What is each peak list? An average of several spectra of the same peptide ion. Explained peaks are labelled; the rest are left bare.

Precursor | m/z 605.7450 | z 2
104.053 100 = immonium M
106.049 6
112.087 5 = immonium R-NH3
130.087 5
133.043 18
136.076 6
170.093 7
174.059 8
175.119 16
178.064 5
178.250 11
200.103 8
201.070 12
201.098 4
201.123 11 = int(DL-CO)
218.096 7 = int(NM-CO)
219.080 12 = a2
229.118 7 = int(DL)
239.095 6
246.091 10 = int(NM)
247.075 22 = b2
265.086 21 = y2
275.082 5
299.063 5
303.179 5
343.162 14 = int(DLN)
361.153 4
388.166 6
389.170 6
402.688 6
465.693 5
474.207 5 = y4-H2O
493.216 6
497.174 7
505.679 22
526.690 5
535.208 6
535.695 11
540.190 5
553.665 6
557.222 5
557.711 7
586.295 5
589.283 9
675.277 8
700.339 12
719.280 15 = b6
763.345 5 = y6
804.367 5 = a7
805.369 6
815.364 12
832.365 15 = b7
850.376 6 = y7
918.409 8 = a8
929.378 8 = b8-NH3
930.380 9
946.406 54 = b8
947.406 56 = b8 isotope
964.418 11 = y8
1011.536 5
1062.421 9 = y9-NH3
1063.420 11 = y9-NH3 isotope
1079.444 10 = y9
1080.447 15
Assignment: MDNSRDLNMD
Chance of being right: 99%
PTMs: none
Elemental formula: C45H75N15O20S2
Monoisotopic mass: 1209.4754 Da
Organism: Homo sapiens
Order not shown by the fragments: R5-D6, M9-D10

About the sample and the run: The sample originates from Homo sapiens. Dissociation method: HCD.